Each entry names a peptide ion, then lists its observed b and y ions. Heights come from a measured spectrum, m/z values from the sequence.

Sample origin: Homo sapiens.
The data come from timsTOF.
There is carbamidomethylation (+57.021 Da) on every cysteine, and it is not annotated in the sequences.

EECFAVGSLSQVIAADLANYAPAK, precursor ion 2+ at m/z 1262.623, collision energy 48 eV
<pre>
315.203;61.18 (y3)
419.123;100.00 (b3)
637.229;36.47 (b5)
663.346;36.47 (y6)
734.383;65.87 (y7)
736.297;81.15 (b6)
962.494;89.40 (y9)
993.435;96.48 (b9)
1033.531;89.40 (y10)
1104.568;87.06 (y11)
1420.678;43.53 (b13)
1491.715;69.43 (b14)
</pre>

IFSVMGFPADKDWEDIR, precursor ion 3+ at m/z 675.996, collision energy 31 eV
<pre>
261.160;49.05 (b2)
288.203;14.28 (y2)
348.192;39.99 (b3)
403.230;14.76 (y3)
447.260;30.96 (b4)
622.799;66.65 (y10^2+)
696.333;30.96 (y11^2+)
718.352;38.57 (y5)
724.844;56.20 (y12^2+)
790.364;40.48 (y13^2+)
833.379;28.56 (y6)
839.898;43.80 (y14^2+)
883.414;89.50 (y15^2+)
956.949;100.00 (y16^2+)
961.474;35.72 (y7)
1147.538;55.22 (y9)
1244.591;19.04 (y10)
1448.680;24.76 (y12)
</pre>

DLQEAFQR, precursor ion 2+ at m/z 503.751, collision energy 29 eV
<pre>
229.118;11.22 (b2)
303.178;8.33 (y2)
357.177;16.16 (b3)
450.246;29.08 (y3)
486.219;14.11 (b4)
521.283;19.56 (y4)
650.326;100.00 (y5)
704.325;5.44 (b6)
778.384;54.59 (y6)
</pre>

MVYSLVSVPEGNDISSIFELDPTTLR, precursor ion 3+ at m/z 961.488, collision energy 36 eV
<pre>
389.251;18.40 (y3)
481.212;77.34 (b4)
490.298;78.76 (y4)
546.290;65.58 (y9^2+)
587.351;67.92 (y5)
594.296;44.34 (b5)
602.832;43.41 (y10^2+)
693.364;29.71 (b6)
702.378;74.07 (y6)
746.406;53.32 (y13^2+)
780.396;33.50 (b7)
815.462;100.00 (y7)
879.464;24.06 (b8)
889.452;35.84 (y16^2+)
944.505;23.58 (y8)
1002.500;27.37 (y18^2+)
1091.573;35.38 (y9)
1145.084;28.30 (y21^2+)
1204.657;13.21 (y10)
1378.721;26.88 (y12)
1391.651;16.50 (b13)
1504.735;16.50 (b14)
</pre>

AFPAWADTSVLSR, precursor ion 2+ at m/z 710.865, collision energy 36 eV
<pre>
219.113;71.53 (b2)
262.151;70.85 (y2)
316.166;63.18 (b3)
375.235;63.18 (y3)
387.203;78.47 (b4)
474.303;54.88 (y4)
561.336;72.22 (y5)
573.282;91.65 (b5)
662.383;100.00 (y6)
759.346;88.87 (b7)
777.410;30.57 (y7)
848.447;91.65 (y8)
860.394;47.92 (b8)
1034.526;31.25 (y9)
1105.564;29.17 (y10)
1159.578;45.83 (b11)
1202.616;66.65 (y11)
</pre>

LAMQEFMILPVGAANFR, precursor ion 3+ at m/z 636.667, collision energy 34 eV
<pre>
416.227;33.54 (y8^2+)
436.230;17.43 (y3)
573.270;30.27 (b5)
578.305;27.64 (y5)
635.326;42.77 (y6)
720.339;21.72 (b6)
734.394;20.40 (y7)
831.447;100.00 (y8)
851.379;14.15 (b7)
944.531;22.03 (y9)
964.463;22.03 (b8)
1077.547;11.84 (b9)
</pre>

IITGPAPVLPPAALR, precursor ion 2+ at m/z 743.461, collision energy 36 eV
<pre>
227.175;44.87 (b2)
288.203;49.76 (y2)
328.223;30.74 (b3)
359.240;18.54 (y3)
385.245;21.95 (b4)
527.330;51.71 (y5)
553.334;42.43 (b6)
624.383;100.00 (y6)
650.387;23.41 (b7)
737.467;42.92 (y7)
749.456;18.05 (b8)
836.535;31.71 (y8)
862.540;39.99 (b9)
933.588;91.21 (y9)
959.592;43.90 (b10)
1004.625;15.12 (y10)
1101.678;40.97 (y11)
1158.699;25.85 (y12)
1259.747;30.25 (y13)
1311.803;29.76 (b14)
</pre>

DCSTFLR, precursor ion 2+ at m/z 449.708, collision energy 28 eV
<pre>
276.065;12.06 (b2)
288.203;16.00 (y2)
435.271;18.30 (y3)
464.145;14.14 (b4)
536.319;11.85 (y4)
623.351;100.00 (y5)
783.382;8.73 (y6)
</pre>

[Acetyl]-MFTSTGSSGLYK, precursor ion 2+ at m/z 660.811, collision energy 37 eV
<pre>
321.127;64.79 (b2)
422.174;53.08 (b3)
423.260;37.74 (y3)
480.282;78.08 (y4)
567.314;50.00 (y5)
654.346;39.28 (y6)
711.367;63.28 (y7)
812.415;100.00 (y8)
899.447;36.23 (y9)
1000.495;36.74 (y10)
1147.563;27.54 (y11)
</pre>

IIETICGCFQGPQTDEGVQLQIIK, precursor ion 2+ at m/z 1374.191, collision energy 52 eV
<pre>
501.340;79.83 (y4)
570.350;72.46 (b5)
614.424;65.14 (y5)
730.380;43.12 (b6)
742.482;100.00 (y6)
787.402;40.36 (b7)
947.432;54.15 (b8)
1027.615;44.04 (y9)
1376.634;16.52 (b12)
1525.822;49.54 (y14)
</pre>

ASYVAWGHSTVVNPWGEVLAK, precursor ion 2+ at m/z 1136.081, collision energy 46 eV
<pre>
218.150;53.52 (y2)
616.366;69.68 (y6)
678.325;75.78 (b6)
735.346;63.62 (b7)
899.499;100.00 (y8)
959.437;65.67 (b9)
1013.541;75.78 (y9)
1112.610;36.35 (y10)
1159.553;37.38 (b11)
1258.621;67.68 (b12)
1312.726;65.67 (y12)
1399.758;29.30 (y13)
</pre>

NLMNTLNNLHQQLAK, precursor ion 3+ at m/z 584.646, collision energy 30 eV
<pre>
218.150;46.46 (y2)
359.175;33.84 (b3)
459.293;42.43 (y4)
533.294;100.00 (y9^2+)
583.293;26.76 (b10^2+)
589.836;50.49 (y10^2+)
724.410;17.68 (y6)
819.443;20.20 (y14^2+)
951.537;33.84 (y8)
1279.712;34.84 (y11)
</pre>